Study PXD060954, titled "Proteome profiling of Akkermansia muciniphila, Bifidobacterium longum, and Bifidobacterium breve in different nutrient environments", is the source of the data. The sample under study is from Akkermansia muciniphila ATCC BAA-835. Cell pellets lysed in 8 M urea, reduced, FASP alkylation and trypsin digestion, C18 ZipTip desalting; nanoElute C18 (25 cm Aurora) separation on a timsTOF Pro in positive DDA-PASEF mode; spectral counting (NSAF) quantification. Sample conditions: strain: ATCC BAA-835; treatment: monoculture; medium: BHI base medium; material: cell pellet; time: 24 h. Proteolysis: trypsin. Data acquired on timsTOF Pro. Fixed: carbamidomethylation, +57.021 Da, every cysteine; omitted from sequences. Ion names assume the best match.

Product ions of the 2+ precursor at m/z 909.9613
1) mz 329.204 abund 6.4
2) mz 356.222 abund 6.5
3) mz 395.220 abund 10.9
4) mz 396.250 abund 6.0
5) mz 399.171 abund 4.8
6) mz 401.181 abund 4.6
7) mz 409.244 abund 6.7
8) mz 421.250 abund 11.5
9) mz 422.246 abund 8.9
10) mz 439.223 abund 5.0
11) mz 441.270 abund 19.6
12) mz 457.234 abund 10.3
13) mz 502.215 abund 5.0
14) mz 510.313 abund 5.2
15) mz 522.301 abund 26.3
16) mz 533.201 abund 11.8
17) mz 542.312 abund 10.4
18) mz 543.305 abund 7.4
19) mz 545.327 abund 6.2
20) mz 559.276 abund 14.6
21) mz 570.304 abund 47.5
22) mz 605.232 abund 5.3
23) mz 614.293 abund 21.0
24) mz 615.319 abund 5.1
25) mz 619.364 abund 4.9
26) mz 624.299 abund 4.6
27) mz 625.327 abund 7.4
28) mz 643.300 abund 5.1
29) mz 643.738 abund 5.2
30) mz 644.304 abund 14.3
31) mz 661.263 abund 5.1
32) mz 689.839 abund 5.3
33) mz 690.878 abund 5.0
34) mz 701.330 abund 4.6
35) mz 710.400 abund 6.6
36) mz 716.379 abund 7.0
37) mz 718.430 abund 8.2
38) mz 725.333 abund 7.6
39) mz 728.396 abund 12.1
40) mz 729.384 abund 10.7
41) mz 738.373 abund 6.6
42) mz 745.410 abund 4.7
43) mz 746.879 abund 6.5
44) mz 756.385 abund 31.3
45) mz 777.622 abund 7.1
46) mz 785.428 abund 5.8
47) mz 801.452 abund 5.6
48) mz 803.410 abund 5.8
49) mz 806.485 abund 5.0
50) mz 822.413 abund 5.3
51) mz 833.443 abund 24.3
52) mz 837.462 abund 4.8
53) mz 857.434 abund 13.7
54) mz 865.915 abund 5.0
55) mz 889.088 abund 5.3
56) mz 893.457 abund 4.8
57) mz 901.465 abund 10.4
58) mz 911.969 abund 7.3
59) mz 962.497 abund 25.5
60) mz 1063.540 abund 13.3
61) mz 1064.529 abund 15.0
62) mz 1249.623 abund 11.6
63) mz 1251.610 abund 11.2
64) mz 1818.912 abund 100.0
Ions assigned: 421.250 y3 +FVR, 522.301 y4 +T, 718.430 y6 +PV, 833.443 y7 +D, 962.497 y8 +E, 1063.540 y9 +T, 1249.623 y10 +W, 689.839 y11^2 +E, 441.270 b4, 570.304 b5 +E, 756.385 b6 +W, 857.434 b7 +T, 738.373 b6-18, 728.396 a6, 901.465 precursor-17^2, 1818.912 precursor
Top hit: VDILEWTEDPVTFVR
ID confidence: 0.99
PTMs: none; Elemental formula: C84H127N19O26; Calculated mass: 1817.9200 Da; Mass error: -6.5 ppm; Intensity explained: 51%; Protein: Transcription termination/antitermination protein NusA (nusA, B2UQQ4); Residues: 275-289; Taxon: Akkermansia muciniphila; Observed mass: 1817.908 Da; Order not shown by the fragments: V1-L4, P10-V11, F13-R15